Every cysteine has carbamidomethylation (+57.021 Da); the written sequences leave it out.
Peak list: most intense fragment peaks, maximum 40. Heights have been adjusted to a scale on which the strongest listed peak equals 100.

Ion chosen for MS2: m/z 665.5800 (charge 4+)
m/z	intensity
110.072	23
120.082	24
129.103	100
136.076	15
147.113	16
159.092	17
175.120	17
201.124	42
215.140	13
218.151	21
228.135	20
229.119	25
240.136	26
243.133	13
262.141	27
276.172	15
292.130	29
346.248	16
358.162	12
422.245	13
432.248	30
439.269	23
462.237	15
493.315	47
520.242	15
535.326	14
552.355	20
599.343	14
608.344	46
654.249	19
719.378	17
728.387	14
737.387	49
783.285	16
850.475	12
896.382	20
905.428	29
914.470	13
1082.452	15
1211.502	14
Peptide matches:
1) VEEKIEWLESHQDADIEDFKAK (high)
Modifications: none
Calculated mass: 2658.2813 Da
Explained intensity: 66%
Backbone bonds with an ion: 12 of 21
Protein: Endoplasmic reticulum chaperone BiP (HSPA5, P11021)
Matched peaks:
110.07	immonium H
120.08	immonium F
129.10	y1-18
147.11	y1
159.09	immonium W
201.12	a2
215.14	internal IE-28
218.15	y2
229.12	b2
243.13	internal IE
276.17	internal FK
346.25	y3
358.16	b3
462.24	internal DFKA
493.32	y4
520.24	internal EDFK
599.34	b5
608.34	y5
719.38	y6-18
728.39	b6
737.39	y6
850.48	y7
905.43	b15^2
914.47	b7

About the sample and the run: Species sampled: Homo sapiens. Method used for fragmentation: HCD.